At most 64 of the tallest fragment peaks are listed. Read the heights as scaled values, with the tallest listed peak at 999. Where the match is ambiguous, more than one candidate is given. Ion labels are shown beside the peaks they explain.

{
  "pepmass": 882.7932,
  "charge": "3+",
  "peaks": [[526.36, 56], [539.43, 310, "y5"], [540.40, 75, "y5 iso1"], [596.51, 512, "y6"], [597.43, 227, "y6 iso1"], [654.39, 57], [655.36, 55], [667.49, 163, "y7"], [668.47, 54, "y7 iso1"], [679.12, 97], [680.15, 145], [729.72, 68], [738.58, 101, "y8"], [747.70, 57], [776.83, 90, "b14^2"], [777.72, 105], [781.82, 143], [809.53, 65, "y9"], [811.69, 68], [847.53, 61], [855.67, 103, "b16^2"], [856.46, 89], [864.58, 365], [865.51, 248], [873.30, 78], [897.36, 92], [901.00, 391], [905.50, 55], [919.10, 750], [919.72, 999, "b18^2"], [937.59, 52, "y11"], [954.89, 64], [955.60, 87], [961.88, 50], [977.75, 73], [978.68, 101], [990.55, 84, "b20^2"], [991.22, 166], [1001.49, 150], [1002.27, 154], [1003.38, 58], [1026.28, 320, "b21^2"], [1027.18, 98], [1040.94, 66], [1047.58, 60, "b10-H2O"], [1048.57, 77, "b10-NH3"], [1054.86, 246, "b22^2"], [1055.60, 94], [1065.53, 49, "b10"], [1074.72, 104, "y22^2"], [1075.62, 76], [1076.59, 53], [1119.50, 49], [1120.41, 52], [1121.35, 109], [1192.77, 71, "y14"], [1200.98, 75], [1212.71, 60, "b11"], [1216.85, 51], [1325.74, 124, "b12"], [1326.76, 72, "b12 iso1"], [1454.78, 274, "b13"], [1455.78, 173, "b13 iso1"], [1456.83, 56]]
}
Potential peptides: {"LVTGQYATC[Carbamidomethyl]AFLEPASGAAAAGPPVVK": "90%"}
Theoretical neutral mass: 2645.3523 Da | Error: +2.1 ppm | Matched intensity: 49% | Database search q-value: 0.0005 | Source protein: Regulator of chromosome condensation (CHLRE_08g370900v5, A0A2K3DH76) | Organism: Chlamydomonas reinhardtii | Observed mass: 2645.358 Da | Residues the ladder does not order: L1-Q5, Y6-A10, A15-S16, G17-A18, P23-K27

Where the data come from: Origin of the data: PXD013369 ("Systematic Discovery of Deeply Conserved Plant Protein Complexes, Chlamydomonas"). Organism(s): Chlamydomonas reinhardtii. Sample conditions: run type: fraction series; strain: UTEX 2337 (cell wall-less); material: whole cells; extract: nuclear extract (CelLytic PN kit); method: size exclusion fractionation (BioSep-SEC-s4000), Orbitrap Fusion; fraction: 27. Protease for the digest: trypsin. Fragment tolerance: 0.5 m/z.